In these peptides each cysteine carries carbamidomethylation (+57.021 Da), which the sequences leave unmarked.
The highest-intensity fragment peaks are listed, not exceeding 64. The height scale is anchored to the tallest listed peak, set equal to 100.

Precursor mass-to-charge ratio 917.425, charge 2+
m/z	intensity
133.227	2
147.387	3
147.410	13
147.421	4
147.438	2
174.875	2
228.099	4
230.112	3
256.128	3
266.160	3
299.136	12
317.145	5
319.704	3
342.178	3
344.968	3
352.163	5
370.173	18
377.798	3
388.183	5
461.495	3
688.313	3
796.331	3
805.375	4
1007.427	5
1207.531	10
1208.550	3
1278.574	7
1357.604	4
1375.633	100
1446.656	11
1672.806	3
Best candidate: ASSAAAPASLSDFDMQHK
Confidence: 90%
Modified residues: none
Calculated mass: 1832.8363 Da
Intensity explained: 77%
Cleavages seen: 7 of 17
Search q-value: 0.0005
Taxon: Trichoplusia ni
Neutral mass: 1832.835 Da
Peptide ends: one end was not made by the enzyme
Ion assignments: 805.375 = y6; 1007.427 = y8 +SD; 1207.531 = y10 +SL; 1278.574 = y11 +A; 1375.633 = y12 +P; 688.313 = y12++; 1446.656 = y13 +A; 317.145 = b4; 388.183 = b5 +A; 266.160 = y2-H2O; 1357.604 = y12-H2O; 228.099 = b3-H2O; 299.136 = b4-H2O; 370.173 = b5-H2O; 230.112 = internal SAA; 256.128 = internal PAS

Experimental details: The study's record names Spodoptera frugiperda and Trichoplusia ni. Recorded for this sample: strain: High Five; material: cells; extract: tryptic peptides, high pH reversed-phase prefractionated; method: MaxQuant Andromeda peak list, HCD FTMS. Enzyme: trypsin. Fragments with a clear isotope pattern were recalculated as singly charged ions.